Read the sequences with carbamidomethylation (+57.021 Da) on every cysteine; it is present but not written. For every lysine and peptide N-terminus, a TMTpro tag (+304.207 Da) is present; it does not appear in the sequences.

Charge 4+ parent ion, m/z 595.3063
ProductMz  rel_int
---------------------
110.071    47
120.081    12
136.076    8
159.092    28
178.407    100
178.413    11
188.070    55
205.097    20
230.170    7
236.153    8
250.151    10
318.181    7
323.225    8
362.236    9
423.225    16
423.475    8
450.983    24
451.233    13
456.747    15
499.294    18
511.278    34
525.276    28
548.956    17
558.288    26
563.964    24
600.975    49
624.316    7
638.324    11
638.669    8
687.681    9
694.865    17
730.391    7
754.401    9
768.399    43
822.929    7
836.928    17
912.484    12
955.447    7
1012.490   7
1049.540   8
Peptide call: GHLENGHPELFHQLM(ox)LW (prob. 0.99)
Precursor error: -0.0 ppm; Explained intensity: 52%; Backbone bonds with an ion: 12 of 16; Source protein: Gem-associated protein 5 (GEMIN5, Q8TEQ6); Protein positions: 912-928; Cleavage: one end was not made by the enzyme; Residues the ladder does not order: L3-G6, P8-E9
Explained peaks: b13(3+) at 600.98, immonium H at 110.07, b11(2+) at 768.40, immonium W at 159.09, b7(2+) at 525.28, b12(3+) at 558.29, y1 at 205.10, b2 at 499.29, b12(2+) at 836.93, b10(2+) at 694.87, b6(2+) at 456.75, b6 at 912.48, immonium F at 120.08, b9(2+) at 638.32, b2(2+) at 250.15, b15(3+) at 687.68, b1 at 362.24, b14(3+) at 638.67, b7 at 1049.54, y2 at 318.18, int(PELFH) at 624.32

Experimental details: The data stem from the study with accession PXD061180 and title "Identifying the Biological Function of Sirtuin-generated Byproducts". The sample was prepared from Homo sapiens. The sample: strain: HCT116; material: cell lysate; extract: soluble fraction after 48-58 °C heat gradient; multiplexed treatments: water control, O-acetyl-ADP-ribose, ADP-ribose, nicotinamide, NAD, AMP (1 mM each). Proteolysis: trypsin. The fragmentation method was HCD, and the measurements were made on Orbitrap Fusion Lumos.